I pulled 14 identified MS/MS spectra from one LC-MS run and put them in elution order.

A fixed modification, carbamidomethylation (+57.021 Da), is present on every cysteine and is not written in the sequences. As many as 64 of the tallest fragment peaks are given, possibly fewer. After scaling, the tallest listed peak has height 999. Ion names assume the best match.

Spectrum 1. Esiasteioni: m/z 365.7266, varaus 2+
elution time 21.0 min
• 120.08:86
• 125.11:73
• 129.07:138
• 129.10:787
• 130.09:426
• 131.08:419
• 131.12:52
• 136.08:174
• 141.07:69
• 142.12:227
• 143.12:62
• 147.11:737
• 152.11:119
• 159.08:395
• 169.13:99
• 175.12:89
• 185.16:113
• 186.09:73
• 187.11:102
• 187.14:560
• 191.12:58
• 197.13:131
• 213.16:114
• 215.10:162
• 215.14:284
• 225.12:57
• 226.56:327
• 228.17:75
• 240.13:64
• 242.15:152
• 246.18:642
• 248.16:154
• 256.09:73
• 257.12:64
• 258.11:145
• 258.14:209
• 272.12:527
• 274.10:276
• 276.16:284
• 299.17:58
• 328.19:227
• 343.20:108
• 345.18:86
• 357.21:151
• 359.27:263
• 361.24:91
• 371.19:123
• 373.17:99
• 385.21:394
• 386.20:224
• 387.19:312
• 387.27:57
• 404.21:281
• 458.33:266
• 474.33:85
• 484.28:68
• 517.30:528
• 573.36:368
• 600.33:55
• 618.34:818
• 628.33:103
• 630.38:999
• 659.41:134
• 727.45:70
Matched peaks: y1 +K 147.11, y2 +T 248.16, y3 +L 361.24, y4 +L 474.33, y6 +GQ 659.41, b2 +AG 129.07, b3 +Q 257.12, y1-H2O 129.10, y1-NH3 130.09, p-NH3^2 357.21
Rank 1: AGQLLTK - strong, 90%
Probable co-eluting peptide: TGDVIVK (2+), giving b2 159.08, y2 246.18, b3 274.10, y3 359.27, b4 373.17, y4 458.33, y5 573.36, y6 630.38

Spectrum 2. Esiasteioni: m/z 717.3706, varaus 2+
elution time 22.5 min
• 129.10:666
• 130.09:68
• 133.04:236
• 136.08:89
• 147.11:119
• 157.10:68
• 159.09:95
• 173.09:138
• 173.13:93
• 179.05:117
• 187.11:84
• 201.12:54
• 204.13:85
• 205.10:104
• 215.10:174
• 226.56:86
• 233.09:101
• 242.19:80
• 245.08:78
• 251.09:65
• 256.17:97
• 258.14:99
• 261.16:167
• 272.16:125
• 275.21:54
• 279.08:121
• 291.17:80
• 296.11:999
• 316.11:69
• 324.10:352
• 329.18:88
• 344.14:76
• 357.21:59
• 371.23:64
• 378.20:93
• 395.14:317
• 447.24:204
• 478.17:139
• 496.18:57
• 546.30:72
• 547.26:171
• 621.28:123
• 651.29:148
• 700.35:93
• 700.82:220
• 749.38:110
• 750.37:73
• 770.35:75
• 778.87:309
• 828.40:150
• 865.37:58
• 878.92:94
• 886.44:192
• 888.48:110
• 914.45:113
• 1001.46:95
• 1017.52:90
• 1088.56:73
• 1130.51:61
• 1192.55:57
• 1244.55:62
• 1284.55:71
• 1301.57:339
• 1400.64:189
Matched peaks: y1 +C 179.05, y7 865.37, y10 +EVV 1192.55, b2 +LK 242.19, b3 +E 371.23, Imm-C(cam) 133.04
Rank 1: LKEVVENEKSVC - strong, 90%
Probable co-eluting peptide: CYATVGVVGNEDHKNESSGK (3+), giving y1 147.11, y2 204.13, y3 291.17, b2 324.10, y4 378.20, b3 395.14, b4 496.18, y6 621.28, y7 749.38, y8 886.44, y9 1001.46, y10 1130.51, y11 1244.55, y12 1301.57, y13 1400.64

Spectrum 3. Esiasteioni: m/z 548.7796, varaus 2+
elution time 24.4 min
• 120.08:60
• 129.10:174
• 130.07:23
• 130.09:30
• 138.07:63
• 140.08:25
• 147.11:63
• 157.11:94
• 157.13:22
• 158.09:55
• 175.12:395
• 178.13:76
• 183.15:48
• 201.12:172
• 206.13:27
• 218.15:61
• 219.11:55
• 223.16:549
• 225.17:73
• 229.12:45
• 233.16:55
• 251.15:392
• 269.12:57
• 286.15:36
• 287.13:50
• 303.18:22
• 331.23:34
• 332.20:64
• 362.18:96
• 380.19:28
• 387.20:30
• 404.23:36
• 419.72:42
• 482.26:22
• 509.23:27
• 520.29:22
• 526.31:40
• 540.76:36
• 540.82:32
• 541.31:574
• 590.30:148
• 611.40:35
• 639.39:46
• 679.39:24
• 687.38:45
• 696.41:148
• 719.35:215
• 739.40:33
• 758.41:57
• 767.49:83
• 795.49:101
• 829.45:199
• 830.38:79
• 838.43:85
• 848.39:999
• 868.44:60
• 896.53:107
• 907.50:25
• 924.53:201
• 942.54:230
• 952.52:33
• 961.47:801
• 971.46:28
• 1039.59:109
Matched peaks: y1 +K 147.11, y4 +TFS 482.26, y6 +EK 739.40, y7 +E 868.44, b2 +DL 229.12, y1-H2O 129.10, y1-NH3 130.09, a2 201.12, Imm-F 120.08
Rank 1: DLEEKTFSK - strong, 90%
Probable co-eluting peptide: HLEEWTQR (2+), giving y1 175.12, b2 251.15, y2 303.18, b3 380.19, y3 404.23, y4 590.30, y5 719.35, y6 848.39, y7 961.47

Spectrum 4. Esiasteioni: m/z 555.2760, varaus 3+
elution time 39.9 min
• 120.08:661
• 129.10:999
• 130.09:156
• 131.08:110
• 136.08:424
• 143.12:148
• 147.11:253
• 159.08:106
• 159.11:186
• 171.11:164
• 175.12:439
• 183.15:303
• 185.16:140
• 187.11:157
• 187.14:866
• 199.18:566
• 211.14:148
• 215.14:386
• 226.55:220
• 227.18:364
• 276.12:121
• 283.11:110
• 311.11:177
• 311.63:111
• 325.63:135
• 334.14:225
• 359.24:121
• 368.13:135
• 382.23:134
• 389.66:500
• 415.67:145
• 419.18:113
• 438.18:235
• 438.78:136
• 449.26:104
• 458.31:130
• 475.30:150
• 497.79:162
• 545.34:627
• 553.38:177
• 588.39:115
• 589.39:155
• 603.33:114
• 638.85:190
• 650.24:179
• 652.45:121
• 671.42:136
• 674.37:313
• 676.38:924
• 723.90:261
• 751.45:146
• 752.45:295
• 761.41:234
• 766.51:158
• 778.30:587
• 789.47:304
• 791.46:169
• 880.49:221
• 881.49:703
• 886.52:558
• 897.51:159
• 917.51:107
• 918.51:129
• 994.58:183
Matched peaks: y1 +R 175.12, y3 +LA 359.24, y4 +V 458.31, y5 +S 545.34, y6 +M 676.38, y7 +L 789.47, y8 +P 886.52, b4 419.18, b6 +CA 650.24, b6^2 325.63, b7 +Q 778.30, b7^2 389.66, b8^2 +P 438.18
Rank 1: SGHHCAQPLMSVLAR - very strong, 99%

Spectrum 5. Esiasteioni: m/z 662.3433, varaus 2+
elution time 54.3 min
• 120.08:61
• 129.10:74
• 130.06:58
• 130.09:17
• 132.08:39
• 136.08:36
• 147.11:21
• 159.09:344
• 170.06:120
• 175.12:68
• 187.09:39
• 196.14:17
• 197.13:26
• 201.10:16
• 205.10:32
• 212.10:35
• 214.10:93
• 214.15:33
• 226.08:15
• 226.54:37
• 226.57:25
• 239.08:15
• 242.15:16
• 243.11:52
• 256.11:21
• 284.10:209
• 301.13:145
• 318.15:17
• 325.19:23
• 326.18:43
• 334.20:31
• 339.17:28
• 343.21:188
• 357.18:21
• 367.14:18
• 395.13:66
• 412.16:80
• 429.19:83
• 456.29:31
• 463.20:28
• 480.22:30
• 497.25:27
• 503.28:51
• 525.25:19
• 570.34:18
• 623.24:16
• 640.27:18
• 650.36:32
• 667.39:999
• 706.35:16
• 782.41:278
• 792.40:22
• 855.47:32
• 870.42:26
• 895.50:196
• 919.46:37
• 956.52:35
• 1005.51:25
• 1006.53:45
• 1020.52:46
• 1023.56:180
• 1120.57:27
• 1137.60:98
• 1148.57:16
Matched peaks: y1 +R 175.12, y3 +PA 343.21, y4 +L 456.29, y5 +N 570.34, y6 +P 667.39, y6^2 334.20, y7 +D 782.41, y8 +I 895.50, y9 +Q 1023.56, y10 +N 1137.60, b2 +WN 301.13, b3 +Q 429.19, y3-NH3 326.18, y6-NH3 650.36, y9-NH3 1006.53, y9-H2O^2 503.28, y10-NH3 1120.57, b2-NH3 284.10, b3-NH3 412.16, b4-NH3 525.25, b5-NH3 640.27, PN internal 212.10, QI-CO internal 214.15, QI internal 242.15, NQ internal 243.11, PNL internal 325.19, Imm-W 159.09
Rank 1: WNQIDPNLPAR - very strong, 99%

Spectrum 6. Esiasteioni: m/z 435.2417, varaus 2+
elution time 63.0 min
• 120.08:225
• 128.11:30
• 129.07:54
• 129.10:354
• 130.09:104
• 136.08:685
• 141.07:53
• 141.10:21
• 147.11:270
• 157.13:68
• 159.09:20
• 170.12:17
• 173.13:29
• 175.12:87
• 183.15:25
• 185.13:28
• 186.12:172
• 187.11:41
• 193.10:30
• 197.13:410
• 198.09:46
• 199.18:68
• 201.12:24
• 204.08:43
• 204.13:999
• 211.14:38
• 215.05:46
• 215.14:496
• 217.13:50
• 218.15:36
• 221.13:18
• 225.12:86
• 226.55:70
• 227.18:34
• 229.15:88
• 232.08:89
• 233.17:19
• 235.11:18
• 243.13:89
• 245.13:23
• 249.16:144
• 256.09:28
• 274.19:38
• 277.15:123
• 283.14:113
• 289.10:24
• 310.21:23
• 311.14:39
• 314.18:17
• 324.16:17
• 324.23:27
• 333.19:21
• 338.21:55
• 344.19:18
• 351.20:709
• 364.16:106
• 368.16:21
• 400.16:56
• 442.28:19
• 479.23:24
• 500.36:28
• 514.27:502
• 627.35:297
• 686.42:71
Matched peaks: y1 +K 147.11, y2 +G 204.13, y3 +F 351.20, y4 +Y 514.27, y5 +L 627.35, y5^2 314.18, b2 +EL 243.13, y1-H2O 129.10, y1-NH3 130.09, y2-H2O 186.12, y2-NH3 187.11, y3-H2O 333.19, b2-H2O 225.12, b3-H2O 338.21, a2 215.14, LL-CO internal 199.18, LL internal 227.18, LY-CO internal 249.16, LY internal 277.15, YF-CO internal 283.14, YF internal 311.14, YFG internal 368.16, Imm-F 120.08, Imm-Y 136.08
Rank 1: ELLYFGK - very strong, 98%

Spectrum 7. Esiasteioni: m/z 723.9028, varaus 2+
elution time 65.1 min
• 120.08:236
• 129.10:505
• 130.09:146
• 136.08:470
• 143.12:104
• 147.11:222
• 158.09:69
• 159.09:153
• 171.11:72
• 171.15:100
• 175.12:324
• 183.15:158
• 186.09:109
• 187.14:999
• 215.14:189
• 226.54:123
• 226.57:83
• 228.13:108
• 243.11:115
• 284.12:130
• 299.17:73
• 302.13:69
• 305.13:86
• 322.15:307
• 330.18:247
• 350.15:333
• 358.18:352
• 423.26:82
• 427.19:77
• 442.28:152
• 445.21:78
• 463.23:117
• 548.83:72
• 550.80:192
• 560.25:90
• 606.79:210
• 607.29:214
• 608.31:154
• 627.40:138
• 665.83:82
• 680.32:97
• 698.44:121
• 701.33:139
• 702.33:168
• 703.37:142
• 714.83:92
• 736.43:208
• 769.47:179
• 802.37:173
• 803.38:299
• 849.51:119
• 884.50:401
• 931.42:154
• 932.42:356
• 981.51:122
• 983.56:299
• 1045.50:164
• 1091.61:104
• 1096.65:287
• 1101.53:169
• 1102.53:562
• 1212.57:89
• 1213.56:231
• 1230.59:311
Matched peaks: y1 +K 147.11, y3 +YL 423.26, y6 +AIE 736.43, y7 +I 849.51, y9 +NQ 1091.61, b2 +LN 228.13, y1-H2O 129.10, y1-NH3 130.09, Imm-Y 136.08
Rank 1: LNQNQIAIEYLK - strong, 90%
Probable co-eluting peptide: WYLVDAAGKPLGR (2+), giving y1 175.12, b2 350.15, y4 442.28, b3 463.23, y6 627.40, y8 769.47, y9 884.50, y10 983.56, y11 1096.65

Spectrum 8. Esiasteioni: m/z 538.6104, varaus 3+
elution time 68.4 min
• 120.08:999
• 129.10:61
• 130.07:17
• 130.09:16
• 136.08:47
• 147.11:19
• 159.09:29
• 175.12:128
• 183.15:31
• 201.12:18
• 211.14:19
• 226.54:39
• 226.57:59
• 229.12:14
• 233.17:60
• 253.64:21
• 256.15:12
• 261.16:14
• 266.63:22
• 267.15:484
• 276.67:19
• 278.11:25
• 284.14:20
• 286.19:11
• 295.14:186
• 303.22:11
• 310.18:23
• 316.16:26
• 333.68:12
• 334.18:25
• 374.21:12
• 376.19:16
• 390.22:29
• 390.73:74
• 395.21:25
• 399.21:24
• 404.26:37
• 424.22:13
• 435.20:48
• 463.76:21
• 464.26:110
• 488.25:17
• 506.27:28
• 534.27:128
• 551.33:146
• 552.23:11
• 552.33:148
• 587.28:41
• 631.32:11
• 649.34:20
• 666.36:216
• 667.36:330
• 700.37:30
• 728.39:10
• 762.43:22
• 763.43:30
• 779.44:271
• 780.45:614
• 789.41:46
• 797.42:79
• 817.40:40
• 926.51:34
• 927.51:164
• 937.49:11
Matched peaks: y1 +K 147.11, y2 +Y 310.18, y3 +N 424.22, y4 +Y 587.28, y5 +L 700.37, y6 +P 797.42, y6^2 399.21, b3 +YRD 435.20, b4 +V 534.27, b5 +P 631.32, b5^2 316.16, b6 +W 817.40, y1-H2O 129.10, y1-NH3 130.09, a4 506.27, a6 789.41, Imm-Y 136.08, Imm-W 159.09
Rank 1: YRDVPWPLYNYK - strong, 90%

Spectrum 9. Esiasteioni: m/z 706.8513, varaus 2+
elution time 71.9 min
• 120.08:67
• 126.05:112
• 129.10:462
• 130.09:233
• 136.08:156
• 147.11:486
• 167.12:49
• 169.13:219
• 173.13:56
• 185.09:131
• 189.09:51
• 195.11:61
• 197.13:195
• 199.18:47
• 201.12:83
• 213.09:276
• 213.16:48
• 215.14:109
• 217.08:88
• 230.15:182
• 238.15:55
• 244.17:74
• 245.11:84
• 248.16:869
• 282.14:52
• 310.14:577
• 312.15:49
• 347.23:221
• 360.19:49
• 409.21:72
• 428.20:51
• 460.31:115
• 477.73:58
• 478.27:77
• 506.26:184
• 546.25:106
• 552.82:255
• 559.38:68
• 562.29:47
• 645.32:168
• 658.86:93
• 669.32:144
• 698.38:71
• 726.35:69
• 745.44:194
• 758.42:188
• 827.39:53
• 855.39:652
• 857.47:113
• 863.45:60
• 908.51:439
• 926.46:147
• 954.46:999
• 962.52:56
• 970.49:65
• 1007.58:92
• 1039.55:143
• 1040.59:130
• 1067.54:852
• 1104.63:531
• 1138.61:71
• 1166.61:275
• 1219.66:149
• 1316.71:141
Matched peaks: y1 +K 147.11, y2 +T 248.16, y7 863.45, y8 +V 962.52, b2 +SE 217.08, y1-H2O 129.10, y1-NH3 130.09, y2-H2O 230.15, a2 189.09, Imm-Y 136.08
Rank 1: SEYAVEMIEITK - strong, 90%

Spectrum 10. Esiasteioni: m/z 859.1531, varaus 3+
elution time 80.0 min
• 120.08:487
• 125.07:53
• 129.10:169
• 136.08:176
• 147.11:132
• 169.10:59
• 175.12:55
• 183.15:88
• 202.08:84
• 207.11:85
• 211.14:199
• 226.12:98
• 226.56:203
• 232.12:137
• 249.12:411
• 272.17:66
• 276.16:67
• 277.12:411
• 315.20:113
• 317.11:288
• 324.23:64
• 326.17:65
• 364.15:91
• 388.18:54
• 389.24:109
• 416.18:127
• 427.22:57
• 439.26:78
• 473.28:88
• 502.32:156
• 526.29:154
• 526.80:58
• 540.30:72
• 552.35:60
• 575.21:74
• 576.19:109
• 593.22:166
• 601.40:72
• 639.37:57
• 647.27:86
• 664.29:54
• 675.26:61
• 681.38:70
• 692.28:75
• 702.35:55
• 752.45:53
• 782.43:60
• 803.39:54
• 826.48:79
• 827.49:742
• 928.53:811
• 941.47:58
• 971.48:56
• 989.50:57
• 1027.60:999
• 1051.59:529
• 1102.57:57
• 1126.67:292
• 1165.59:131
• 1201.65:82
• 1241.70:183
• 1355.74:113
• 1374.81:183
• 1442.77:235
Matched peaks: y1 +R 175.12, y2 +P 272.17, y8 826.48, y10 +PQ 1051.59, y10^2 526.29, y12^2 +LL 639.37, y13 +P 1374.81, b7 702.35, b10 +VST 989.50, b11 +I 1102.57, b12 +V 1201.65, b10-H2O 971.48
Rank 1: STAKEGQVSTIVPLLPQGSPITVPR - strong, 90%
Probable co-eluting peptide: FESNDVVTPEVLLEK (2+), giving y1 147.11, y2 276.16, b2 277.12, b3 364.15, y3 389.24, y4 502.32, b5 593.22, y7 827.49, y8 928.53, y9 1027.60, y10 1126.67, y11 1241.70, y12 1355.74, y13 1442.77

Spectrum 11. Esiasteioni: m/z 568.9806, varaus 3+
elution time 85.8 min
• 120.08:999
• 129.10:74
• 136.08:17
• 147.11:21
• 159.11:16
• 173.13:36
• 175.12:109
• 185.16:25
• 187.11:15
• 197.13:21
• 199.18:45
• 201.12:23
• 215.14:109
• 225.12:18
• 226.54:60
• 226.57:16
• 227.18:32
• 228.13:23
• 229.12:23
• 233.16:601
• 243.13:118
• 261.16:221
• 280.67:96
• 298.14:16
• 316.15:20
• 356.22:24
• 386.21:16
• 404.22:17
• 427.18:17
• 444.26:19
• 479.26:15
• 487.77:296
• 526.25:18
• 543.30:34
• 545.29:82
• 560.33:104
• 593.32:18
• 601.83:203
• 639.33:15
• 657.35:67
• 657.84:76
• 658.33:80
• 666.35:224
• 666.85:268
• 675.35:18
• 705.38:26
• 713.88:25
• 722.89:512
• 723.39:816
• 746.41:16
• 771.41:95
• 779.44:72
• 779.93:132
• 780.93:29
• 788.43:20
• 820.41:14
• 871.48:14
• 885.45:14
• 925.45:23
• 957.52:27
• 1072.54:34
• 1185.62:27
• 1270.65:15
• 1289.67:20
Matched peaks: y1 +R 175.12, y4 +TQR 560.33, y4^2 280.67, y5 +D 675.35, y6 +L 788.43, y7^2 +V 444.26, y8^2 +S 487.77, y9^2 +D 545.29, y10^2 +L 601.83, y11^2 +E 666.35, y12^2 +L 722.89, y13^2 +L 779.44, b2 +FL 261.16, y4-NH3 543.30, y5-H2O 657.35, y5-NH3 658.33, y6-NH3 771.41, y6-NH3^2 386.21, y8-NH3 957.52, y8-NH3^2 479.26, y9-NH3 1072.54, y10-NH3 1185.62, y10-NH3^2 593.32, y12-H2O^2 713.88, a2 233.16, SV-CO internal 159.11, SV internal 187.11, LL-CO internal 199.18, LD-CO internal 201.12, LE-CO internal 215.14, LE-H2O internal 225.12, LL internal 227.18, LD internal 229.12, LE internal 243.13, LDS-H2O internal 298.14, LDS internal 316.15, LLE internal 356.22, Imm-F 120.08, y11^2 M+1 666.85, y12^2 M+1 723.39, y13^2 M+1 779.93
Rank 1: FLLELDSVLDTQRR - very strong, 99%

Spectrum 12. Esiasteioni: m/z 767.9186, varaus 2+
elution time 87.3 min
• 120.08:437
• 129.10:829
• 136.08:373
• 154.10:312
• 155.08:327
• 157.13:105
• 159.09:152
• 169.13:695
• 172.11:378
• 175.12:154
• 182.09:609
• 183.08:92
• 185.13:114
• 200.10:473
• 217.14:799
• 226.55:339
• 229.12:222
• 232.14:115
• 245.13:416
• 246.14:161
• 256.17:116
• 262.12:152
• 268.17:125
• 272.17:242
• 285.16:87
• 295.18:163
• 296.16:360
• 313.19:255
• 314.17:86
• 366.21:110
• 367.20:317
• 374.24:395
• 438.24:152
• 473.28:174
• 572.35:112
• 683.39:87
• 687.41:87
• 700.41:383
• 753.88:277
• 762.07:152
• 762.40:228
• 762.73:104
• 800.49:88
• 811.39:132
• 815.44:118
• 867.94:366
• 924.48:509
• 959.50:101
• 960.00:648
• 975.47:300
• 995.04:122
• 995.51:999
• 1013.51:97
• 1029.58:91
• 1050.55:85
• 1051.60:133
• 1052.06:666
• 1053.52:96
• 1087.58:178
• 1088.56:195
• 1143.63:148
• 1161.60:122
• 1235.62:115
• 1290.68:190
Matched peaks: y2 +NI 246.14, y3 +K 374.24, y6 +EAI 687.41, y7 +L 800.49, y9 +TQ 1029.58, y10 +N 1143.63, y11 +F 1290.68, b2 +LM 245.13, b10 1161.60, y2-NH3 229.12, a2 217.14, Imm-F 120.08
Rank 1: LMFNTQLEAIKNI - very strong, 99%
Probable co-eluting peptide: QAIAALIDRDFICNQVLQGR (3+), giving y1 175.12, b2 200.10, y2 232.14, b3 313.19, y4 473.28, y5 572.35, y6 700.41

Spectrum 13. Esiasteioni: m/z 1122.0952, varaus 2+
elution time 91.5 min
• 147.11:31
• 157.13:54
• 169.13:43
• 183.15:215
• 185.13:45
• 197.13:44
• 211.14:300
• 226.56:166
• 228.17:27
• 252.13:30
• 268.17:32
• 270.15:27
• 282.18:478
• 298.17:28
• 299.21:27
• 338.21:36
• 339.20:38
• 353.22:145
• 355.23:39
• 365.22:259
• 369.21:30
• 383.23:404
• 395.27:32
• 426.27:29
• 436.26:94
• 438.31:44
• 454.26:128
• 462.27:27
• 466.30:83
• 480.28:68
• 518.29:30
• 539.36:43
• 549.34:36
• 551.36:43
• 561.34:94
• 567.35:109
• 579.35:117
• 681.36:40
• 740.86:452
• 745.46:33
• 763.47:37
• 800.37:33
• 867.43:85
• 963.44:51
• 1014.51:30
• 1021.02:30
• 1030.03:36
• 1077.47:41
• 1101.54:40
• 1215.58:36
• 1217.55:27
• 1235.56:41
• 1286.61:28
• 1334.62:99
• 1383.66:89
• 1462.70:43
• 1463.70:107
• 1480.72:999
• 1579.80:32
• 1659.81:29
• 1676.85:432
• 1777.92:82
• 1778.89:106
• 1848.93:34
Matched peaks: y1 +K 147.11, y5 518.29, y6 +Y 681.36, y7 +W 867.43, y8 +F 1014.51, y9 +S 1101.54, y10 +N 1215.58, y11 +A 1286.61, y12 +P 1383.66, y13 +P 1480.72, y13^2 740.86, y14 +V 1579.80, y15 +P 1676.85, y16 +T 1777.92, y17 +A 1848.93, y19^2 +PL 1030.03, b2 +AI 185.13, b3 +P 282.18, b4 +L 395.27, b5 +A 466.30, b6 +T 567.35, b8 +PV 763.47, y2-H2O 228.17, y3-H2O 299.21, y13-H2O 1462.70, y13-NH3 1463.70, y15-NH3 1659.81, y19-H2O^2 1021.02, b6-H2O 549.34, b8-H2O 745.46, a2 157.13, a5 438.31, a6 539.36, PV-CO internal 169.13, IP-CO internal 183.15, PV internal 197.13, IP internal 211.14, ATP-H2O internal 252.13, ATP internal 270.15, TPV internal 298.17, VPPA internal 365.22, ATPV internal 369.21, PLAT internal 383.23, PVPPA internal 462.27, PLATP internal 480.28, PLATPV internal 579.35
Rank 1: AIPLATPVPPANSFWYNSAVK - very strong, 99%

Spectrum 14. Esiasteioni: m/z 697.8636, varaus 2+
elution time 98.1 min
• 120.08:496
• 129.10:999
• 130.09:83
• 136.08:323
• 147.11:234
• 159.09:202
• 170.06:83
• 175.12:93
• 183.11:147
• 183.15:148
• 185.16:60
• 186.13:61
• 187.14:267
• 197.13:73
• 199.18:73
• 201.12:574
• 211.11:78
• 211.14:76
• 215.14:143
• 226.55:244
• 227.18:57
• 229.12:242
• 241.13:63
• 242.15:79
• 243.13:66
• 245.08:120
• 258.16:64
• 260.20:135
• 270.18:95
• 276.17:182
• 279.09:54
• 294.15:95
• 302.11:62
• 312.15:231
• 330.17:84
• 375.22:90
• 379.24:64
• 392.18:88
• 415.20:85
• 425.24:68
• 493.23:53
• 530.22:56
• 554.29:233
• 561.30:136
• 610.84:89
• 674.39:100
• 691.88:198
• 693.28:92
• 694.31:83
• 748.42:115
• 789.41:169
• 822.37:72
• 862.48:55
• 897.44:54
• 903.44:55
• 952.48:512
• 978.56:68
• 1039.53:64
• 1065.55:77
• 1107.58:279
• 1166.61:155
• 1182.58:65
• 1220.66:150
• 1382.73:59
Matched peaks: y1 +K 147.11, y2 +I 260.20, y3 +D 375.22, y4 +W 561.30, y5 +I 674.39, y6 +D 789.41, y7 +Y 952.48, y8 +I 1065.55, y9 +T 1166.61, b2 +EV 229.12, b3 +T 330.17, y1-H2O 129.10, y1-NH3 130.09, b2-H2O 211.11, b3-H2O 312.15, b4-H2O 425.24, a2 201.12, IYD internal 392.18, DIW internal 415.20, TIYD internal 493.23, Imm-Y 136.08, Imm-W 159.09
Rank 1: EVTIYDIWDIK - very strong, 99%

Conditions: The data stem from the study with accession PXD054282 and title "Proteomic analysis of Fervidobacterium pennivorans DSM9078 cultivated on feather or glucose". The biological source of the sample is Fervidobacterium pennivorans DSM 9078. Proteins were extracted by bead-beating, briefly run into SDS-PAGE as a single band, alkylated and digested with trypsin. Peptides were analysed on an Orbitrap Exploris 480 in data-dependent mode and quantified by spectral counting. Sample conditions: strain: DSM 9078; genome: CP003260. Proteins were proteolysed with trypsin. Spectra from Orbitrap Exploris 480.